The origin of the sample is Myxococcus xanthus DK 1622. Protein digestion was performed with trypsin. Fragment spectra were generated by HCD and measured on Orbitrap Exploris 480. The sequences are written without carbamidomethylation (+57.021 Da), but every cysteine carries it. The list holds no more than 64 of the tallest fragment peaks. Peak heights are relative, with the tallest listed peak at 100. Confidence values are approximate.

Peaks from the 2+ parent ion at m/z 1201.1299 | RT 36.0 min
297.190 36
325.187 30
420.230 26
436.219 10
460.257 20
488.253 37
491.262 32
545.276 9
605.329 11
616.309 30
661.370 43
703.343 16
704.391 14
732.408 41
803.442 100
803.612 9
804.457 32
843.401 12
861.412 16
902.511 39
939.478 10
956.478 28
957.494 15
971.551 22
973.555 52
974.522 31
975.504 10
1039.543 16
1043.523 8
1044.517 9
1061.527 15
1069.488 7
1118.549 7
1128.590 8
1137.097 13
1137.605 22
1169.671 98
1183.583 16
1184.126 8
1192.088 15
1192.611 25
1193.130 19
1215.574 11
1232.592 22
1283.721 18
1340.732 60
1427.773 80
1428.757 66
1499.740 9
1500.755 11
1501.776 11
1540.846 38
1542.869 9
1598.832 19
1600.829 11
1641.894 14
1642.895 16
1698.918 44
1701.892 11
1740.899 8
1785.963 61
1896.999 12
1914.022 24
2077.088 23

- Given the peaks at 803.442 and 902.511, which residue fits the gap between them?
  A gap of 99.069 fits valine (V), residue mass 99.068.

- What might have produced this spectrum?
  AGPVYQSGTLSGNPVAVAAGLACLK 0.99

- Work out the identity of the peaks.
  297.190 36 a4
325.187 30 b4
420.230 26 y3
436.219 10 unknown
460.257 20 a5
488.253 37 b5
491.262 32 y4
545.276 9 unknown
605.329 11 unknown
616.309 30 b6
661.370 43 y6
703.343 16 b7
704.391 14 unknown
732.408 41 y7
803.442 100 y8
803.612 9 unknown
804.457 32 unknown
843.401 12 b9-H2O
861.412 16 b9
902.511 39 y9
939.478 10 unknown
956.478 28 b10-H2O
957.494 15 y20 2+
971.551 22 unknown
973.555 52 y10
974.522 31 unknown
975.504 10 unknown
1039.543 16 unknown
1043.523 8 b11-H2O
1044.517 9 b11-NH3
1061.527 15 b11
1069.488 7 unknown
1118.549 7 b12
1128.590 8 y23-NH3 2+
1137.097 13 y23 2+
1137.605 22 y23 2+ isotope
1169.671 98 y12
1183.583 16 unknown
1184.126 8 unknown
1192.088 15 unknown
1192.611 25 prec-NH3 2+
1193.130 19 unknown
1215.574 11 b13-NH3
1232.592 22 b13
1283.721 18 y13
1340.732 60 y14
1427.773 80 y15
1428.757 66 unknown
1499.740 9 b16
1500.755 11 b16 isotope
1501.776 11 unknown
1540.846 38 y16
1542.869 9 unknown
1598.832 19 b17
1600.829 11 unknown
1641.894 14 y17
1642.895 16 y17 isotope
1698.918 44 y18
1701.892 11 unknown
1740.899 8 b19
1785.963 61 y19
1896.999 12 y20-NH3
1914.022 24 y20
2077.088 23 y21

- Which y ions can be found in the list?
  y3, y4, y6, y7, y8, y9, y10, y12, y13, y14, y15, y16, y17, y18, y19, y20, y21 and y23.